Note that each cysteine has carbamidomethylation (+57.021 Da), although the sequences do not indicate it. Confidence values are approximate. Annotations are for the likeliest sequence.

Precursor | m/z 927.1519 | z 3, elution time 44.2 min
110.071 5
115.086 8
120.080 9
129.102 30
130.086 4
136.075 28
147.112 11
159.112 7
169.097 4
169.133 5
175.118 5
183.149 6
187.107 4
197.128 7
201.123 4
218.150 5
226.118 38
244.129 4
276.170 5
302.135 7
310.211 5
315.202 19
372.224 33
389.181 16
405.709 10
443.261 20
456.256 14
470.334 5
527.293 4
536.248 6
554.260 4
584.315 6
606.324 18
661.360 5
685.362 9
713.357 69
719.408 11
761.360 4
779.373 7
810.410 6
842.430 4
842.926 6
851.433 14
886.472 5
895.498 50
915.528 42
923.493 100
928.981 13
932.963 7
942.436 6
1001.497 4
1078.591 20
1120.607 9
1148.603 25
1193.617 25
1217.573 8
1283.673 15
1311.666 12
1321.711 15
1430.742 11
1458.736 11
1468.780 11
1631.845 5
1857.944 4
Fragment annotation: 147.112: y1, 218.150: y2, 315.202: y3, 372.224: y4, 443.261: y5, 606.324: y6, 719.408: y7, 915.528: y9, 1078.591: y10, 1193.617: y11, 1321.711: y12, 661.360: y12^2, 1468.780: y13, 1631.845: y14, 928.981: y16^2, 456.256: b4, 527.293: b5, 584.315: b6, 713.357: b7, 810.410: b8, 405.709: b8^2, 923.493: b9, 1148.603: b11, 1311.666: b12, 1458.736: b13, 851.433: b15^2, 932.963: b16^2, 129.102: y1-H2O, 130.086: y1-NH3, 201.123: y2-NH3, 842.430: b15-H2O^2, 842.926: b15-NH3^2, 685.362: a7, 895.498: a9, 1120.607: a11, 1283.673: a12, 1430.742: a13, 169.097: int. PA, 169.133: int. PV-CO, 197.128: int. PV, 226.118: int. PQ, 244.129: int. KD, 276.170: int. FK, 310.211: int. PVL, 389.181: int. PQY, 536.248: int. PQYF, 554.260: int. YFKD, 779.373: int. PQYFKD, 120.080: F immonium, 136.075: Y immonium
Potential peptides: {"ARLDAGEPLPQYFKDYPVLYAGPAK": "very strong"}
PTMs: none
Calculated mass: 2778.4381 Da
Precursor mass error: -1.5 ppm
Backbone bonds with an ion: 19 of 24
Residues the ladder does not order: A1-D4, P10-Q11, P17-V18
Looks chimeric with: SVDLGTNEGVFVDKVSEDGNGAEIGLR/3 at m/z 926.46, with 175.118: y1, 187.107: b2, 302.135: b3, 886.472: y9, 1001.497: y10, 1217.573: y12

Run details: Source organism: Prevotella intermedia ATCC 25611 = DSM 20706. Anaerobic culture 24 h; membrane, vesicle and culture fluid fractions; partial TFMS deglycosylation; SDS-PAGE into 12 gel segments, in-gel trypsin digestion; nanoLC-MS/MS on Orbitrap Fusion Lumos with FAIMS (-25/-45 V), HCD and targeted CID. Experimental condition: strain: ATCC 25611; medium: brain-heart infusion and tryptic soy broth with hemin, vitamin K and cysteine; time: 24 h growth. Enzyme used for proteolysis: trypsin. Recorded on Orbitrap Fusion Lumos.